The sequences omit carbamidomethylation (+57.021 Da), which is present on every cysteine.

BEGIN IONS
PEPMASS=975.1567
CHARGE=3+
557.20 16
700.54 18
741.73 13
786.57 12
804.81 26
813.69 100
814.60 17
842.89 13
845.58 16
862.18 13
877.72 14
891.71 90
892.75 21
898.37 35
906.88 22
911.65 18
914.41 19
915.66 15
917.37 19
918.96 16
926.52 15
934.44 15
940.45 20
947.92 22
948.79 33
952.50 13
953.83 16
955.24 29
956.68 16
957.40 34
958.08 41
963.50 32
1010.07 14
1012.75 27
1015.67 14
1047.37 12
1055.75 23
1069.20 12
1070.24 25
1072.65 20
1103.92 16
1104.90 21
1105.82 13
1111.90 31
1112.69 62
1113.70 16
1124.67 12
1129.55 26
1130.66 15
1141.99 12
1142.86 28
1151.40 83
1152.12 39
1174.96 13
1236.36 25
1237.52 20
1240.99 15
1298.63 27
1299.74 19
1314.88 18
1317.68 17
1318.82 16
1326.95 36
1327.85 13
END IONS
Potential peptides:
1. SSYDGIYNEIRPDVNAGGTTLTEVVPR: 99%
Chemical formula: C126H199N35O45; Error: +4.2 ppm; Intensity explained: 44%; Backbone bonds with an ion: 12 of 26; Observed mass: 2922.448 Da; Residues whose order the peaks leave open: S1-D4, G5-I6, E9-I10, P12-V14, N15-A16, T19-L21, T22-V25, P26-R27
Marked peaks: y6 = 700.54, y9 = 1015.67, y10 = 1072.65, y11 = 1129.55, y13 = 1314.88, y17++ = 891.71, y19++ = 1012.75, y21++ = 1151.40, y23++ = 1236.36, b7 = 786.57, b11 = 1298.63, b16++ = 898.37, b17++ = 926.52, b18++ = 955.24, b21++ = 1112.69, b25++ = 1326.95, b10-H2O = 1124.67, y7 or y16++ = 813.69, y11 13C = 1130.66, b11 13C = 1299.74

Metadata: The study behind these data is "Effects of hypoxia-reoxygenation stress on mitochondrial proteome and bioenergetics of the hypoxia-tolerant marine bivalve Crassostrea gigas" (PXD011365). Taxonomy: Magallana gigas. Conditions of this sample: material: gill mitochondria; extract: phosphoprotein-enriched mitochondrial proteins. Enzymatic digestion was performed using trypsin. Fragments were measured at unit resolution, so match them within 0.5 m/z.